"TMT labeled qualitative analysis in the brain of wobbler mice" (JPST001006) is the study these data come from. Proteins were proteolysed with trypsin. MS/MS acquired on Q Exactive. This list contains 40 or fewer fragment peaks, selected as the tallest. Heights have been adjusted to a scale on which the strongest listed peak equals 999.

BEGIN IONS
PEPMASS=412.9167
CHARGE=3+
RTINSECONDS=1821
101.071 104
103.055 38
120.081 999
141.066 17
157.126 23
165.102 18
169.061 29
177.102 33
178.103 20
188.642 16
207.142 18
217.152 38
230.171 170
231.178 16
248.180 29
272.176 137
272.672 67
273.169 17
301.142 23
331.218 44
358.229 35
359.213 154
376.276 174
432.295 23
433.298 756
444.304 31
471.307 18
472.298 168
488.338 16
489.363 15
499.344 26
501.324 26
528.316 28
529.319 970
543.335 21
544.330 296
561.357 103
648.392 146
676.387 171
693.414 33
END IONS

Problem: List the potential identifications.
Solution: (tmt)-ELGFQGK(tmt) 98%

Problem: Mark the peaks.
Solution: 120.081 -> imm. F; 529.319 -> b3; 433.298 -> y2; 544.330 -> y3-NH3; 376.276 -> y1; 676.387 -> b4; 230.171 -> cleaved tag; 472.298 -> b2; 359.213 -> b1; 648.392 -> a4; 101.071 -> imm. Q; 561.357 -> y3; 272.672 -> y3-NH3^2; 331.218 -> a1; 217.152 -> y2^2; 444.304 -> a2; 501.324 -> a3; 188.642 -> y1^2